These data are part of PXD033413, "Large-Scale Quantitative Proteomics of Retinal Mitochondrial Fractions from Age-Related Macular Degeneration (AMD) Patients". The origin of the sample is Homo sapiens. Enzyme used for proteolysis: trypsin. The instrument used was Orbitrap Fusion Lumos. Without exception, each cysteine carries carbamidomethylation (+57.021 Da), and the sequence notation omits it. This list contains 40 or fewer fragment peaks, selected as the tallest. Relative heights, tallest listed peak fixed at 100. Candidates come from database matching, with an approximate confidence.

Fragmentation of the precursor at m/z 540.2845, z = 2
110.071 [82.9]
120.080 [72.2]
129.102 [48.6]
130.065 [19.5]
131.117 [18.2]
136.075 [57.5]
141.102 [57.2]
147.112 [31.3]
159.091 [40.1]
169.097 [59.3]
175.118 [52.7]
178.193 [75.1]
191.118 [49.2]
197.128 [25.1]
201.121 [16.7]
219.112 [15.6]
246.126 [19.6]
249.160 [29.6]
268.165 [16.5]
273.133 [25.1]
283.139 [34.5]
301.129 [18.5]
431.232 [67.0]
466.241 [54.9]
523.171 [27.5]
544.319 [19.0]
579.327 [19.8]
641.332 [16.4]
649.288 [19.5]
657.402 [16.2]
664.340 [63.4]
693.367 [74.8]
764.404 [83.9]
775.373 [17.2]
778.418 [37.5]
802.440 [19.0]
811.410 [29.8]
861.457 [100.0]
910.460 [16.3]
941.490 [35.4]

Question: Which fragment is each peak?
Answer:
120.080 imm. F
136.075 imm. Y
141.102 int. AP-CO
169.097 int. AP
175.118 y1
191.118 a2
219.112 b2
283.139 int. PAN
431.232 y8²⁺
466.241 y4
579.327 y5
693.367 y6
764.404 y7
861.457 y8

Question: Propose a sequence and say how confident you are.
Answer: FAPANLGYAR
How sure: near certain, 99%

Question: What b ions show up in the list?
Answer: b2.

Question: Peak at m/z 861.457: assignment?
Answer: m/z 861.457 is y8: the last 8 residues (PANLGYAR), charge 1+.

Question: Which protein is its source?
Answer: Transmembrane 7 superfamily member 3 (TM7SF3, Q9NS93), residues 164 to 173.

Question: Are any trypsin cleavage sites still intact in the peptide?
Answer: Count: 0.